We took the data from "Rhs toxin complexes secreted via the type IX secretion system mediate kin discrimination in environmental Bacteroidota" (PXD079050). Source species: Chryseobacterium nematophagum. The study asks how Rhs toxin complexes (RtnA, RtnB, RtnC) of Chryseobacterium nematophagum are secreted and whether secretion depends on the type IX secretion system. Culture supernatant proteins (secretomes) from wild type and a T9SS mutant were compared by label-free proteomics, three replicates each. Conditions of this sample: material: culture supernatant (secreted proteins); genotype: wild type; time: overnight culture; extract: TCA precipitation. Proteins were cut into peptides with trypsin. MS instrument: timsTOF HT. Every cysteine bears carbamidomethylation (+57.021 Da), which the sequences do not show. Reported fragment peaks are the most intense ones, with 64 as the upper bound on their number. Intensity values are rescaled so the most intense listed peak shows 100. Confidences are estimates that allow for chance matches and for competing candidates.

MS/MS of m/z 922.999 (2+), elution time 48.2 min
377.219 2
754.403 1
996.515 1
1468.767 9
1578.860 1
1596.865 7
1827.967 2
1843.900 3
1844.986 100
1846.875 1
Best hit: FTKPYGGNILTYLTEK 90%
PTMs: none | Calculated mass: 1843.9720 Da | Matched intensity: 93% | Bonds covered: 4 of 15 | Observed mass: 1843.983 Da | Residues the ladder does not order: F1-T2, P4-L10, T11-L13, T14-K16
Annotation:
b3	377.219
y6	754.403
b13	1468.767
y14-H2O	1578.860
y14	1596.865
parent	1844.986